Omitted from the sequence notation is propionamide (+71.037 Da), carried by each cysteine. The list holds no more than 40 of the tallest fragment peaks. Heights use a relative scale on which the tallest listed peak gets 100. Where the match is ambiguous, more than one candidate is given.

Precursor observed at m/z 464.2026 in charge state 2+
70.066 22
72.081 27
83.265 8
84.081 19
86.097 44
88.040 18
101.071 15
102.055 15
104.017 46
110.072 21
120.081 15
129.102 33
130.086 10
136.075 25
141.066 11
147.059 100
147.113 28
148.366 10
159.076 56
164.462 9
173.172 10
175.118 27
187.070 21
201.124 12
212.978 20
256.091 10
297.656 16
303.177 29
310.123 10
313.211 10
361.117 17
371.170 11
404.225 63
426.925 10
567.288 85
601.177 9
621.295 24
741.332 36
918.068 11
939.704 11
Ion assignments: a1 = 88.040 | imm. Y = 136.075 | a2 = 159.076 | y1 = 175.118 | b2 = 187.070 | y3 = 303.177 | b3 = 361.117 | y6 2+ = 371.170 | y4 = 404.225 | y5 = 567.288 | y6 = 741.332
Sequence: DACYTGAR
How sure: 99%
Modifications: only the fixed ones | Molecular formula: C37H58N12O14S | Calculated mass: 926.3916 Da | Error: -1.0 ppm | Cleavages seen: 5 of 7 | Protein: Plexin-B2 (PLXNB2, G3X755) | Position in protein: 424-431

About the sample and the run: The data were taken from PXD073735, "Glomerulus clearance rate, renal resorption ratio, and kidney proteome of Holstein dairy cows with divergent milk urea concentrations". The sample comes from Bos taurus. Experimental condition: strain: German Holstein; material: kidney cortex and medulla; medium: total mixed ration, 15% crude protein. Proteins were proteolysed with trypsin. Instrument: Q Exactive HF.